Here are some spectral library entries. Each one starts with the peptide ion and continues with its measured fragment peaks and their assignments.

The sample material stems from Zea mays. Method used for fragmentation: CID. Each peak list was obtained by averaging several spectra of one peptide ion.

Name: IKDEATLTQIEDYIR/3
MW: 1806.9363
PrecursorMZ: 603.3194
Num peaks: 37
342.194 8
369.208 4
436.239 4
436.733 10 b8++
451.261 9 y3
472.196 4
492.256 7
512.225 5
527.236 5
545.244 6
557.284 13 b5
566.286 27 y4
597.308 6 precursor-H2O+++
614.301 4
627.310 8
640.321 14 b6-H2O
646.342 26
658.327 21 b6
677.314 9 y5-H2O
679.331 6 b12++
695.325 100 y5
741.367 8
743.422 5 a7
753.404 12 b7-H2O
771.416 25 b7
772.409 10 b7 iso1
808.406 58 y6
820.471 6
830.390 3
847.921 4 y14++
854.445 11 b8-H2O
918.460 5 y7-H2O
919.440 13 y7-NH3
936.468 31 y7
982.507 8 b9-H2O
1000.516 21 b9
1037.514 10 y8
Estimated confidence: 99%

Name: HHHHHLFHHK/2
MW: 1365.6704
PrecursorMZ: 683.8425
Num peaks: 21
3.000 1
275.117 48 b2
394.168 74 b3-H2O
421.230 22 y3
528.257 44
542.749 37
551.264 44 y4-NH3
568.293 47 y4
596.785 60
611.786 58
615.304 97 y9++
619.786 51
644.330 12
674.832 57 precursor-H2O++
681.374 28 y5
799.374 20 b6
818.427 60 y6
819.441 16 y6 iso1
955.491 18 y7
964.456 19
1092.552 100 y8
Estimated confidence: 99%